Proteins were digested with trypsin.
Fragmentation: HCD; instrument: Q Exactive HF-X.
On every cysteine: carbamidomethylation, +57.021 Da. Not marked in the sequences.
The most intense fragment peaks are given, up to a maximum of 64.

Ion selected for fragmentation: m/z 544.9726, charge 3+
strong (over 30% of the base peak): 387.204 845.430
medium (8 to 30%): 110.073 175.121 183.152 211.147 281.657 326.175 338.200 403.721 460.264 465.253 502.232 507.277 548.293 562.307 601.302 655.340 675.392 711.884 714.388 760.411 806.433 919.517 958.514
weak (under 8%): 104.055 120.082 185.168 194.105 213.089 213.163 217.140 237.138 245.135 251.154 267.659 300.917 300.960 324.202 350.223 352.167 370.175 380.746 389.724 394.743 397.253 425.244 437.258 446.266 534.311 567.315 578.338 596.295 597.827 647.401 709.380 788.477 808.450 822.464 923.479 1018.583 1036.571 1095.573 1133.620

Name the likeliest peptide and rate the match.
LPLDVHLMIVDPDR
How sure: 99%

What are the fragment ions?
104.055  imm M
110.073  imm H
175.121  y1
183.152  a2
185.168  internal-IV-CO
194.105  y3 2+
211.147  b2
213.089  internal-DP
213.163  internal-IV
217.140  internal-LM-CO
237.138  internal-VH
245.135  internal-LM
251.154  internal-HL
326.175  internal-PLD
338.200  b6 2+
350.223  internal-VHL
352.167  internal-DVH
370.175  y3-NH3
387.204  y3
394.743  b7 2+
425.244  internal-PLDV
460.264  b8 2+
465.253  internal-LDVH
502.232  y4
507.277  y13 3+
548.293  y9 2+
562.307  internal-PLDVH
597.827  y10 2+
601.302  y5
655.340  y11 2+
675.392  b6
711.884  y12 2+
714.388  y6
760.411  y13 2+
788.477  b7
845.430  y7
919.517  b8
958.514  y8
1095.573  y9